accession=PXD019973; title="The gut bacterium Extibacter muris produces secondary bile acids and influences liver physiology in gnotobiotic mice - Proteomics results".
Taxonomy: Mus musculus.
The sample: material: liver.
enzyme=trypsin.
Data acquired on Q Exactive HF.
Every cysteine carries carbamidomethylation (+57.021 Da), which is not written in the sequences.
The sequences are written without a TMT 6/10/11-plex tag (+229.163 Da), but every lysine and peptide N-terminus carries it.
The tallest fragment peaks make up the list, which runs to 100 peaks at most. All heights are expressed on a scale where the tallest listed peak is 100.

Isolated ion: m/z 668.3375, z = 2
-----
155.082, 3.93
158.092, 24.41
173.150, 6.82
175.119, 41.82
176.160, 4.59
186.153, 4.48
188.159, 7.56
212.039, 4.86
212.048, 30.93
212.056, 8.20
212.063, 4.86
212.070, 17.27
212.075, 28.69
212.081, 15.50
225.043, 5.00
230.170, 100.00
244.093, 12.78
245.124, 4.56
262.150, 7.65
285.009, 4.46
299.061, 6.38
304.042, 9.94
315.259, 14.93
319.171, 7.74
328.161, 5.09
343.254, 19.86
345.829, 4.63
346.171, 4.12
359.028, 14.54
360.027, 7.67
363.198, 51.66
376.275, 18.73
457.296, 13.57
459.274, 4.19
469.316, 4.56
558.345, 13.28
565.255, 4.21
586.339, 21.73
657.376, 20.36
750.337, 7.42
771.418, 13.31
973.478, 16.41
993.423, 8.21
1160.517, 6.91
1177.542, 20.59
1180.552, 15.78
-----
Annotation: {"y1 +R": 175.119, "y2 +S": 262.150, "y3 +T": 363.198, "y5 +SD": 565.255, "y7 +AN": 750.337, "y9 +NE": 993.423, "b1 +L": 343.254, "b2 +N": 457.296, "b3 +E": 586.339, "b4 +A": 657.376, "b5 +N": 771.418, "b7 +SD": 973.478, "y1-NH3": 158.092, "y2-NH3": 245.124, "y3-NH3": 346.171, "a1": 315.259, "a3": 558.345, "int. NE": 244.093, "intact tag": 230.170}
Best candidate: LNEANSDTSR, probability 99%
Calculated monoisotopic mass: 1334.6629 Da | Error: -1.8 ppm | Explained intensity: 59% | Cleavages seen: 8 of 9 | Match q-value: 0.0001 | Protein: Ran-binding protein 3 (Ranbp3, Q9CT10) | Location: 261-270 | Precursor neutral mass: 1334.660 Da